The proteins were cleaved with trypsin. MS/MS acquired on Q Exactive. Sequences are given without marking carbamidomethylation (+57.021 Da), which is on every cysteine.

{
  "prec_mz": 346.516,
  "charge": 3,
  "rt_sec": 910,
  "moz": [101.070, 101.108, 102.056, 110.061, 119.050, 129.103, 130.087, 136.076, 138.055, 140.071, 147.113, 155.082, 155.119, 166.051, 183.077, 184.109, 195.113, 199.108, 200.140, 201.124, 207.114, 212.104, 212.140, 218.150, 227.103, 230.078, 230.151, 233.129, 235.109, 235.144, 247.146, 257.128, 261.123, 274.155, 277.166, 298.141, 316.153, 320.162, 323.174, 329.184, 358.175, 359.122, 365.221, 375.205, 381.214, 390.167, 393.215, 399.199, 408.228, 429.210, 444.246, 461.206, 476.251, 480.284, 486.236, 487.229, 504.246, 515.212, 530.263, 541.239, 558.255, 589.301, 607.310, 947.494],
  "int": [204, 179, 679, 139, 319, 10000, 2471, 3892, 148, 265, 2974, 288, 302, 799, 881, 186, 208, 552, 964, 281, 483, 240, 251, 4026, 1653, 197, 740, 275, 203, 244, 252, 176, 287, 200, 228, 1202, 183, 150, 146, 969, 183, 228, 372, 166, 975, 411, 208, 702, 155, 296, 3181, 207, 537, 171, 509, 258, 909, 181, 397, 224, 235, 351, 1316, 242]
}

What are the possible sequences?
AKNDEVYAK
Probability correct: 0.98
Competing matches: none found

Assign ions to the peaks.
y1-H2O (129.103), y2 (218.150), imm(Y) (136.076), y1 (147.113), y1-NH3 (130.087), y3 (381.214), b2 (200.140), imm(E) (102.056), a5 (530.263), b4 (429.210), y2-NH3 (201.124), b5 (558.255), NDE internal (359.122), KND internal (358.175), imm(K) (101.108), y4 (480.284), b6-H2O++ (320.162)

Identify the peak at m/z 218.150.
The ion observed at m/z 218.150 is y2. It represents the last 2 residues (AK), charge 1+.

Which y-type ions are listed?
y1, y2, y3 and y4.

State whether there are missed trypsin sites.
No cut occurred after K2, so the count is 1.

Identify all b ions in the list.
b2, b4 and b5.